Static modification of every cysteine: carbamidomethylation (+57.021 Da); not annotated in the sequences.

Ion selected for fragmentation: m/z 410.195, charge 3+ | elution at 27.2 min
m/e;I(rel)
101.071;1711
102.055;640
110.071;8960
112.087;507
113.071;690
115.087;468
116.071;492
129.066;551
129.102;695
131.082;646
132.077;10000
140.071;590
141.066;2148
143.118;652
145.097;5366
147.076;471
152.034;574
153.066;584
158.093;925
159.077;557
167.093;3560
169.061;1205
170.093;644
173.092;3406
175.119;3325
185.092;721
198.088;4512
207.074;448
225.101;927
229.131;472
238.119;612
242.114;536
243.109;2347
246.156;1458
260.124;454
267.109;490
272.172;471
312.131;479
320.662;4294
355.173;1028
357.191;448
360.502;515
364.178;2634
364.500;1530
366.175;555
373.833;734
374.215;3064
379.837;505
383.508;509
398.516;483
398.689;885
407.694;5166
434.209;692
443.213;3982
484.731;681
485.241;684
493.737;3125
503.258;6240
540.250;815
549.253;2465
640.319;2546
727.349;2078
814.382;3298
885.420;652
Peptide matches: {"SGQAASSHEQAR": "confident, 99%"}
PTMs: none
Cleavages seen: 8 of 11
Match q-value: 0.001
Neutral mass: 1227.563 Da
Specificity: one end was not made by the enzyme
Order not fixed by the main ion series: S1-A4
Identified fragments: 101.071 is imm Q | 102.055 is imm E | 110.071 is imm H | 112.087 is imm R-NH3 | 131.082 is int AS-CO | 141.066 is int AS-H2O | 158.093 is y1-NH3 | 159.077 is int AS | 175.119 is y1 | 229.131 is y2-NH3 | 246.156 is y2 | 267.109 is int HE | 312.131 is int SSH | 320.662 is y5(2+) | 355.173 is y6-H2O(2+) | 357.191 is y3-NH3 | 364.178 is y6(2+) | 374.215 is y3 | 398.689 is y7-H2O(2+) | 407.694 is y7(2+) | 434.209 is y8-H2O(2+) | 443.213 is y8(2+) | 503.258 is y4 | 640.319 is y5 | 727.349 is y6 | 814.382 is y7 | 885.420 is y8

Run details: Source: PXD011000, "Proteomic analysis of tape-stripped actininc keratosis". Sample organism: Homo sapiens. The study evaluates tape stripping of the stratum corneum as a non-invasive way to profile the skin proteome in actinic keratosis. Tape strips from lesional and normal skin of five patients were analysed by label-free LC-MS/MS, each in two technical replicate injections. Experimental condition: material: skin stratum corneum (tape strip); clinical group: actinic keratosis lesion. The proteins underwent trypsin digestion. Peptides were fragmented with HCD and the spectra were recorded on Q Exactive.